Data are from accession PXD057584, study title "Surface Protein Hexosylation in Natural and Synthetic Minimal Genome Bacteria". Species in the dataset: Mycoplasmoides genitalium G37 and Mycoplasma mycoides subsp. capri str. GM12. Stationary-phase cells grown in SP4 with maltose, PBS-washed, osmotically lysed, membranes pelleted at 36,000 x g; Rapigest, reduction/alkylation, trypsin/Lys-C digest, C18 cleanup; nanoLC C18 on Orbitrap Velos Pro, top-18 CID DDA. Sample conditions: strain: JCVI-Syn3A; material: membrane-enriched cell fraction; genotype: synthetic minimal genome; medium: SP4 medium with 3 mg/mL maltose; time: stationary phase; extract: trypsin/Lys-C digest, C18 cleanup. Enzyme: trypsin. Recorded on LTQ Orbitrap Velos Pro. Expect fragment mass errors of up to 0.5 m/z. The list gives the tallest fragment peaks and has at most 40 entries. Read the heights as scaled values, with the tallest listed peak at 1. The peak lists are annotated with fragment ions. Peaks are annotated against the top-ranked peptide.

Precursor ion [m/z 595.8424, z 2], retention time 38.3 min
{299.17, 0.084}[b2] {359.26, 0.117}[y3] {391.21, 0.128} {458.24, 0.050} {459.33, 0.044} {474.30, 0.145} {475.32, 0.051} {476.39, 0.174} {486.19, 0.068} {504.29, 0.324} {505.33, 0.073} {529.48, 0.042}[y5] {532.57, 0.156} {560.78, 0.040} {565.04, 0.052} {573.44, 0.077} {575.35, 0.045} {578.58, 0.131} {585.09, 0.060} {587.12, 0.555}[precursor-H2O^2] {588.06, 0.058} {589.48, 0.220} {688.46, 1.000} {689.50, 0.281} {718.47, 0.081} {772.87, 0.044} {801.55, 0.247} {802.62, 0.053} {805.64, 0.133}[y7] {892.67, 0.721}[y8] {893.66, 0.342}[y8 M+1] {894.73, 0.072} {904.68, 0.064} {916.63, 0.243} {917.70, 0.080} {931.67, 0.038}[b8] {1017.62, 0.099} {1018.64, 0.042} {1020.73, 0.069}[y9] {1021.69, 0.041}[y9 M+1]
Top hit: [+57.0215]-IQSFEGLVIK
Conf.: probable
Mods: carbamidomethylation on the N-terminus; Elemental formula: C55H91N13O16; Calculated monoisotopic mass: 1189.6707 Da; Intensity explained: 34%; Bonds covered: 6 of 9; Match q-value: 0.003; Measured neutral mass: 1189.670 Da